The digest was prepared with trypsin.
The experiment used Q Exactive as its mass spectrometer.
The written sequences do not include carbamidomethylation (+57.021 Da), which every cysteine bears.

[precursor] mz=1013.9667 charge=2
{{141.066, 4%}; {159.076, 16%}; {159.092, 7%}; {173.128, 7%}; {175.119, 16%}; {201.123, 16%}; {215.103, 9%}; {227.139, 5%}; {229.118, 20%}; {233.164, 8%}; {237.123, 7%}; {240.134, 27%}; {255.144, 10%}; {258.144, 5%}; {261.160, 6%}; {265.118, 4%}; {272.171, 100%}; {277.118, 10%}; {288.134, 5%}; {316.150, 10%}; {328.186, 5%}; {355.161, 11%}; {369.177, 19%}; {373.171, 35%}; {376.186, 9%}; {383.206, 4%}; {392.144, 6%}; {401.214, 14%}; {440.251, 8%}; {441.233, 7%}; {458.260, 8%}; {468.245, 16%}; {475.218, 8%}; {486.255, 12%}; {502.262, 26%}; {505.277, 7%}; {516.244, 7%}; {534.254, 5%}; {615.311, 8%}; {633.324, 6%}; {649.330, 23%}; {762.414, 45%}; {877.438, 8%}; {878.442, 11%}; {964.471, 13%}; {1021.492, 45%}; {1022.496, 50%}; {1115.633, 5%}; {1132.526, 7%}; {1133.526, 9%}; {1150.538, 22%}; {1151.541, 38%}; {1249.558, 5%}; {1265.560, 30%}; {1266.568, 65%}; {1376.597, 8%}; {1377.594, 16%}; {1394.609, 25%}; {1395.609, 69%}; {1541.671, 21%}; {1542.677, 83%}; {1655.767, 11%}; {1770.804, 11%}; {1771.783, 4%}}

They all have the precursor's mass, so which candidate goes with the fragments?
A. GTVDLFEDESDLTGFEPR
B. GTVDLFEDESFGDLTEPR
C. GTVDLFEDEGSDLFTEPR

C, peptide GTVDLFEDEGSDLFTEPR. Ion types: b and y; matched: 13 for A, 14 for B and 18 for C.

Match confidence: 0.99
Interpreted peaks:
  175.12 y(1)+
  272.17 y(2)+
  401.21 y(3)+
  502.26 y(4)+
  649.33 y(5)+
  762.41 y(6)+
  877.44 y(7)+
  964.47 y(8)+
  1021.49 y(9)+
  1150.54 y(10)+
  1265.56 y(11)+
  1394.61 y(12)+
  1541.67 y(13)+
  159.08 b(2)+
  258.14 b(3)+
  373.17 b(4)+
  486.26 b(5)+
  633.32 b(6)+
  255.14 y(2)-NH3+
  383.21 y(3)-H2O+
  1132.53 y(10)-H2O+
  1376.60 y(12)-H2O+
  141.07 b(2)-H2O+
  240.13 b(3)-H2O+
  355.16 b(4)-H2O+
  468.25 b(5)-H2O+
  615.31 b(6)-H2O+
  458.26 a(5)+
  173.13 internal-TV-CO
  201.12 internal-TV
  215.10 internal-VD
  229.12 internal-DL
  233.16 internal-LF-CO
  261.16 internal-LF
  277.12 internal-FE
  316.15 internal-TVD
  328.19 internal-VDL
  376.19 internal-DLF
  392.14 internal-FED
  475.22 internal-FTEP
  1022.50 y(9)+ isotope
  1133.53 y(10)-H2O+ isotope